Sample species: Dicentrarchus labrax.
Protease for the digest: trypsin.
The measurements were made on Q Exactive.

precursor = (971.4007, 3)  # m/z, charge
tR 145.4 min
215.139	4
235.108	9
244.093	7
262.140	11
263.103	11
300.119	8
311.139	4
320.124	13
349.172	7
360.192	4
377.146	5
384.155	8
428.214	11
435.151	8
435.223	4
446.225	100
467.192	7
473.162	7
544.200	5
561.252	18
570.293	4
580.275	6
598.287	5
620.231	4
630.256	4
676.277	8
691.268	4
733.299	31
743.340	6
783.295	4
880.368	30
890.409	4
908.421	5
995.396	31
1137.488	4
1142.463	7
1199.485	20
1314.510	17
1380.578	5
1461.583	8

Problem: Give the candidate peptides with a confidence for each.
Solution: LTYGYYFGGDAGDAFDGFDFGDDPSDK [firm]

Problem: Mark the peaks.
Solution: 215.139 (b2), 235.108 (int. FD-CO), 244.093 (int. GDA), 262.140 (y2), 263.103 (int. FD), 300.119 (int. DPS), 311.139 (int. YF), 320.124 (int. FDG), 349.172 (y3), 360.192 (b3-H2O), 377.146 (int. FGGD), 384.155 (int. YGY), 428.214 (y4-H2O), 435.151 (int. DGFD), 435.223 (b4), 446.225 (y4), 467.192 (int. FDGF), 561.252 (y5), 570.293 (a5), 580.275 (b5-H2O), 598.287 (b5), 676.277 (y6), 733.299 (y7), 743.340 (b6-H2O), 880.368 (y8), 890.409 (b7-H2O), 908.421 (b7), 995.396 (y9), 1137.488 (b10), 1142.463 (y10), 1199.485 (y11), 1314.510 (y12), 1380.578 (b13), 1461.583 (y13)